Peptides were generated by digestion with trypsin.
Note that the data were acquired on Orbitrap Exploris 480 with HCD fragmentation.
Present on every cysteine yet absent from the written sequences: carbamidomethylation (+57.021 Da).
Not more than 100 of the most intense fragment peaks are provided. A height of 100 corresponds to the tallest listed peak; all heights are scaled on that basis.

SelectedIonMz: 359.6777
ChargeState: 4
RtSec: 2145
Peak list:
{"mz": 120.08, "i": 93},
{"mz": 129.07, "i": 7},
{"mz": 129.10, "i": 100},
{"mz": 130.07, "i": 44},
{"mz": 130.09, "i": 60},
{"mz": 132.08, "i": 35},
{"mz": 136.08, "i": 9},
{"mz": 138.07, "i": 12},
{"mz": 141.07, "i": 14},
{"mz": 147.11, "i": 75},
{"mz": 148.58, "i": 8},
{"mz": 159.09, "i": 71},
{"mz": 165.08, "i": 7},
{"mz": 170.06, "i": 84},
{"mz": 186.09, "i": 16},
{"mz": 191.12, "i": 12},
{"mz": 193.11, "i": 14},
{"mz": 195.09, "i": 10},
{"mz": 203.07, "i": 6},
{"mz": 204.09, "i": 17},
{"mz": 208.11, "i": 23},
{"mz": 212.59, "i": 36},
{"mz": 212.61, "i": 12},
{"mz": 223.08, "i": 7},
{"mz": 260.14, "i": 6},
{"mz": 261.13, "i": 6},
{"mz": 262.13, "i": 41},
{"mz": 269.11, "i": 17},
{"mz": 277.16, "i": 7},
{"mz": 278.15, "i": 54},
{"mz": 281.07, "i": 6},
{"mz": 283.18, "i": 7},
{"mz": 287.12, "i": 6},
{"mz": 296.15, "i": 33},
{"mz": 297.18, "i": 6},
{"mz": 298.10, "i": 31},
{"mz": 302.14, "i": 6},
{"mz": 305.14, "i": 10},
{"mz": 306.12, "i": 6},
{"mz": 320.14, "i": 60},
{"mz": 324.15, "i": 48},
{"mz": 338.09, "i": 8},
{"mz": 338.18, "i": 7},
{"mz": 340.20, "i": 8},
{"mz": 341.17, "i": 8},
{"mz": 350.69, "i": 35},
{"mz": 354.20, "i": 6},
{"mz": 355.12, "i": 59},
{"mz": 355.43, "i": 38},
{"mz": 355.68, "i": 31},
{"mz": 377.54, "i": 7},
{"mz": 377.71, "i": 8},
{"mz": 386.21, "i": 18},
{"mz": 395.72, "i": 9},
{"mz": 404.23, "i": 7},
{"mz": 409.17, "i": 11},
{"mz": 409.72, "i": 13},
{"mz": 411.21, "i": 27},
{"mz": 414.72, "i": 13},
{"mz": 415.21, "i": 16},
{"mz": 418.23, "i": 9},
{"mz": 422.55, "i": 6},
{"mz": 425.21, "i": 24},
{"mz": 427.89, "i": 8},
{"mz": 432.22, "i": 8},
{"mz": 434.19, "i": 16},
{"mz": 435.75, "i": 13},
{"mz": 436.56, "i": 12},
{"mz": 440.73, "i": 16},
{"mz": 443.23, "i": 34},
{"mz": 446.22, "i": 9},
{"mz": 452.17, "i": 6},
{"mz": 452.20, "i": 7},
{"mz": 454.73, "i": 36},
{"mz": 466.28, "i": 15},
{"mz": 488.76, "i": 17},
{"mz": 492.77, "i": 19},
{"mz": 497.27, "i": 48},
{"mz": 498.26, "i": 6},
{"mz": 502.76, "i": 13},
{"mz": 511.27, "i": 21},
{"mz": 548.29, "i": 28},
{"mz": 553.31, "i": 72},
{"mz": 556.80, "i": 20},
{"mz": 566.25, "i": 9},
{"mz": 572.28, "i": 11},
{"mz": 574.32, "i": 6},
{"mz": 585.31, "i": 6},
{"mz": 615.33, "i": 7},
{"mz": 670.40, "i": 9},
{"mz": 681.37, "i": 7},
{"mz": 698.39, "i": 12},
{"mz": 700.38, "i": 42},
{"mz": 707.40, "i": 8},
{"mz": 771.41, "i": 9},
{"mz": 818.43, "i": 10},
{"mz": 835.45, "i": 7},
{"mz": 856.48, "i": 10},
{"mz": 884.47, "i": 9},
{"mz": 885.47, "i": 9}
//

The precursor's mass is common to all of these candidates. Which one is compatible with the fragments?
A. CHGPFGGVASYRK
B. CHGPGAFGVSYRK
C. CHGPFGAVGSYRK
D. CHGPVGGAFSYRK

Selected: D, CHGPVGGAFSYRK. Count of matched b and y ions: 8 for A, 9 for B, 8 for C and 15 for D.

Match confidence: very high
Marked peaks: 120.08 is Imm-F; 129.10 is y1-H2O; 130.09 is y1-NH3; 136.08 is Imm-Y; 147.11 is y1; 186.09 is int(GGA); 277.16 is y4^2+; 298.10 is b2; 324.15 is b7-H2O^2+; 350.69 is y5^2+; 355.12 is b3; 386.21 is y6^2+; 414.72 is y7^2+; 443.23 is y8^2+; 452.17 is b4; 466.28 is y3; 492.77 is y9^2+; 553.31 is y4; 700.38 is y5; 771.41 is y6; 885.47 is y8